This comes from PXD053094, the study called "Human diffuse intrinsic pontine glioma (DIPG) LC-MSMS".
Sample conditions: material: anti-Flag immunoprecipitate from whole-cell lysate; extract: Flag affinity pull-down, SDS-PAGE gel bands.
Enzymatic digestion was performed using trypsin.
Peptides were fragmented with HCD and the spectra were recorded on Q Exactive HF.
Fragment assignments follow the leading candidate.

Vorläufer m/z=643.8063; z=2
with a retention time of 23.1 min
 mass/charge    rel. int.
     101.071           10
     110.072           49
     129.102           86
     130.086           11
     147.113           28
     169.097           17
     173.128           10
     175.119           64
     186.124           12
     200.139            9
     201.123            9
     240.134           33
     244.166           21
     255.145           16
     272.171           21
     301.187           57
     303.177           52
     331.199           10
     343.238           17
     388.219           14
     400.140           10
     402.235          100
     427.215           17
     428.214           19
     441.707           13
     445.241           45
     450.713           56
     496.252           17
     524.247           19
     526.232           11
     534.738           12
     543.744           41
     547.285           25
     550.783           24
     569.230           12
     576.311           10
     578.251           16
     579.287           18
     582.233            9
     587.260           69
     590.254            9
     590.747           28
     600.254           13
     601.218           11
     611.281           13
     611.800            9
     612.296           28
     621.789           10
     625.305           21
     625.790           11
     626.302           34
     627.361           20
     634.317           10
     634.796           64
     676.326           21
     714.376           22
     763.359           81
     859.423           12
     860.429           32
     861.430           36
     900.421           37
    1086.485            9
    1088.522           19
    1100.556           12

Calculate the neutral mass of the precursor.
Computed: 1285.598 Da. Method: (m/z − 1.00728) × 2.

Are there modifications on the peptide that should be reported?
Nope.

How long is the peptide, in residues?
A total of 12 residues.

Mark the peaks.
y7+ (763.359); y11++ (587.260); y1+ (175.119); parent-H2O++ (634.796); y8++ (450.713); H immonium (110.072); y10++ (543.744); y8+ (900.421); b3-H2O+ (240.134); y5+ (547.285); y6+ (676.326); y2+ (272.171); b5+ (524.247); a5+ (496.252); y11-H2O++ (578.251); y2-NH3+ (255.145); y8-H2O++ (441.707); b6+ (611.281); y10-H2O++ (534.738); a2+ (173.128); b2+ (201.123); y10+ (1086.485)

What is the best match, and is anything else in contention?
LSGEHSESSTPR (99%)

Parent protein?
Pogo transposable element with ZNF domain (POGZ, Q7Z3K3), residues 1359 to 1370.

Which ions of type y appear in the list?
y1, y2, y5, y6, y7, y8, y10 and y11.

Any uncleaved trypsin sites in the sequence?
No missed sites.

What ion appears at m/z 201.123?
The annotation at m/z 201.123 is b2+, which stands for the first 2 residues (LS), charge 1+.